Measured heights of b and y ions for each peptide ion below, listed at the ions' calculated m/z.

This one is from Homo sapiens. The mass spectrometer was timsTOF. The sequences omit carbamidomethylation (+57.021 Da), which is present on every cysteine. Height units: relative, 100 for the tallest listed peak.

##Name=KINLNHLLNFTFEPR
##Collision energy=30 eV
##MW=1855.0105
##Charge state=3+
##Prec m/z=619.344
m/e;Relative;Annotation
272.172;52;y2+
417.253;42;b7++
473.795;60;b8++
530.817;69;b9++
548.283;39;y4+
583.356;52;b5+
637.338;100;y10++
649.330;92;y5+
654.875;43;b11++
694.359;90;y11++
720.415;53;b6+
728.409;8;b12++
796.399;48;y6+
807.923;43;y13++
833.499;58;b7+
910.442;73;y7+
946.583;61;b8+
1023.526;83;y8+
1060.626;16;b9+
1136.610;8;y9+

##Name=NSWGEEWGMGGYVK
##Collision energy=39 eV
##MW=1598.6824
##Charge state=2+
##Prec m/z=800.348
m/e;Relative;Annotation
388.162;84;b3+
445.183;71;b4+
466.266;45;y4+
523.287;25;y5+
574.226;51;b5+
654.328;100;y6+
703.268;59;b6+
711.349;72;y7+
897.429;49;y8+
946.369;37;b8+
1026.471;73;y9+
1077.409;67;b9+
1155.514;62;y10+
1212.535;81;y11+
1398.615;30;y12+

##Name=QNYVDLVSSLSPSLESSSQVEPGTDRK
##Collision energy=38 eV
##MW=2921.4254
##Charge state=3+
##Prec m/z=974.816
m/e;Relative;Annotation
303.214;64;y2+
406.172;53;b3+
451.241;44;y8++
505.241;38;b4+
620.267;52;b5+
673.363;40;y6+
733.352;58;b6+
802.405;55;y7+
832.420;67;b7+
858.924;39;y16++
901.474;20;y8+
902.440;100;y17++
919.452;52;b8+
958.982;53;y18++
1002.498;31;y19++
1046.014;44;y20++
1095.548;37;y21++
1116.564;49;y10+
1209.603;48;y23++
1259.138;66;y24++

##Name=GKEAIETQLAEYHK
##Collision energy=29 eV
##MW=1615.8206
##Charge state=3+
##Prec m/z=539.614
m/e;Relative;Annotation
284.172;41;y2+
324.161;44;y5++
365.193;46;b7++
380.703;40;y6++
386.203;49;b4+
429.222;41;b8++
444.732;60;y7++
447.235;72;y3+
495.256;45;y8++
499.287;81;b5+
559.777;59;y9++
576.278;45;y4+
616.320;54;y10++
628.330;35;b6+
647.315;100;y5+
651.838;31;y11++
667.335;47;b12++
729.378;34;b7+
760.399;49;y6+
857.436;21;b8+
888.457;62;y7+
989.505;29;y8+
1118.548;14;y9+
1231.632;20;y10+

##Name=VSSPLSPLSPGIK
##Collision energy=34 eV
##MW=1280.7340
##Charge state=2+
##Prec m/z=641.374
m/e;Relative;Annotation
414.271;11;y4+
501.303;56;y5+
571.309;24;b6+
614.387;19;y6+
711.440;100;y7+
798.472;59;y8+
868.477;45;b9+
911.556;33;y9+
1008.609;18;y10+
1095.641;12;y11+

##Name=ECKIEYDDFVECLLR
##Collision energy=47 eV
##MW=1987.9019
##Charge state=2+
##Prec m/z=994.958
m/e;Relative;Annotation
531.260;58;b4+
561.318;23;y4+
660.302;100;b5+
690.360;5;y5+
789.429;16;y6+
823.365;18;b6+
936.497;26;y7+
1051.524;34;y8+
1053.419;37;b8+
1166.551;12;y9+
1299.556;22;b10+

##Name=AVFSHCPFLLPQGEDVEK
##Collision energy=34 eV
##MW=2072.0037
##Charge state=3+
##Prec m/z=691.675
m/e;Relative;Annotation
375.224;31;y3+
405.213;12;b4+
451.217;100;y8++
490.251;32;y4+
507.759;19;y9++
530.258;12;b9++
542.272;40;b5+
676.315;20;y6+
702.303;37;b6+
804.373;34;y7+
834.906;5;y14++
901.426;97;y8+
946.424;35;b8+
1014.510;60;y9+
1059.508;21;b9+
1127.594;11;y10+
1172.592;41;b10+

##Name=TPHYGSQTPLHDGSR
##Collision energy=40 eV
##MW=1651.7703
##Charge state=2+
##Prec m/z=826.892
m/e;Relative;Annotation
319.172;97;y3+
434.199;70;y4+
643.283;100;b6+
872.390;75;b8+
882.443;51;y8+
1154.555;56;y11+

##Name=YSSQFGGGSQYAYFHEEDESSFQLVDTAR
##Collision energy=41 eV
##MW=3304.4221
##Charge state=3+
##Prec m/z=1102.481
m/e;Relative;Annotation
462.231;44;y4+
466.193;99;b4+
561.299;100;y5+
613.262;75;b5+
670.283;45;b6+
802.442;24;y7+
840.857;62;b15++
1036.963;50;y17++
1091.935;61;b19++
1252.501;49;b22++
1252.617;36;y11+
1347.091;75;y24++
1420.625;53;y25++

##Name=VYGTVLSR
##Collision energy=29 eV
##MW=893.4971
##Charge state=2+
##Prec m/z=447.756
m/e;Relative;Annotation
375.235;34;y3+
474.303;21;y4+
575.351;30;y5+
632.373;100;y6+
633.361;25;b6+
720.393;49;b7+
795.436;64;y7+

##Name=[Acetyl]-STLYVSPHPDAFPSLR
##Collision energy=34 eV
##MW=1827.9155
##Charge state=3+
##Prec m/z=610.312
m/e;Relative;Annotation
344.182;74;b3+
375.235;32;y3+
520.270;59;y9++
568.796;69;y10++
612.312;79;y11++
619.356;56;y5+
661.846;100;y12++
690.393;39;y6+
743.378;31;y13++
805.420;30;y7+
850.444;44;y15++
902.473;68;y8+
1039.532;46;y9+
1136.585;42;y10+
1223.617;30;y11+

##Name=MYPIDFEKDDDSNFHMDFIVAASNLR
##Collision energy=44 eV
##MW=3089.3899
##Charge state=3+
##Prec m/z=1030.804
m/e;Relative;Annotation
295.111;100;b2+
505.248;39;b4+
560.315;26;y5+
631.352;47;y6+
687.353;36;y12++
730.421;23;y7+
767.343;47;b6+
843.505;47;y8+
861.425;48;y15++
927.886;70;b15++
1033.965;57;y18++
1050.919;35;b17++
1180.996;59;b19++